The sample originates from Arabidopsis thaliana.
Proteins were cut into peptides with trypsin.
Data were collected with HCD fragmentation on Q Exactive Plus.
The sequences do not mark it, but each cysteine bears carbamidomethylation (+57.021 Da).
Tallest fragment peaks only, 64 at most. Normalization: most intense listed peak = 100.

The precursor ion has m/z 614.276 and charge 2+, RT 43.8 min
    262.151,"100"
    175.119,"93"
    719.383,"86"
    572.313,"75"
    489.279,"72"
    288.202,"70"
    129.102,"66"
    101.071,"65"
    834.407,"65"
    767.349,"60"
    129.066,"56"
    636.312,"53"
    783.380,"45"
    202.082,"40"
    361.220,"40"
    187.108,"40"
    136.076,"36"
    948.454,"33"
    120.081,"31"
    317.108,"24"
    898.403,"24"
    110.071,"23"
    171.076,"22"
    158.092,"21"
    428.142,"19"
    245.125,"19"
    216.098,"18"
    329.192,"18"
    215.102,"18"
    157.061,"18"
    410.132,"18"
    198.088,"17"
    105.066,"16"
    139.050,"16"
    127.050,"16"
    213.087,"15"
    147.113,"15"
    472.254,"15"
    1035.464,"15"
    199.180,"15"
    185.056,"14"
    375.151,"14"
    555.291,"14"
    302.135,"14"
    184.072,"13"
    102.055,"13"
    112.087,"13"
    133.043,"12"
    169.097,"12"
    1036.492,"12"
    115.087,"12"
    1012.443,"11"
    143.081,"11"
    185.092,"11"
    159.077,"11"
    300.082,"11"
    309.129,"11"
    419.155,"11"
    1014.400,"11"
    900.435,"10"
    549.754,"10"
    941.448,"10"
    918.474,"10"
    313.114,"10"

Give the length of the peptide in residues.
Length: 11 residues.

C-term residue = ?
It is arginine (R).

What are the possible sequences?
GASNDFM[+15.9949]QVSR, 0.99

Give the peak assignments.
a2	101.071
imm R-NH3	112.087
imm F	120.081
b2	129.066
y1-NH3	158.092
y1	175.119
b3-H2O	198.088
b3	216.098
y2-NH3	245.125
y2	262.151
b4-NH3	313.114
internal SND	317.108
y3	361.220
b5-NH3	428.142
y4-NH3	472.254
y4	489.279
y5-CH4SO	572.313
y5	636.312
y6-CH4SO	719.383
y6	783.380
y7-CH4SO	834.407
y7	898.403
y8-CH4SO	948.454
y8	1012.443

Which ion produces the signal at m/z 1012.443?
The ion y8 gives the peak at m/z 1012.443; it corresponds to the last 8 residues (NDFMQVSR), charge 1+.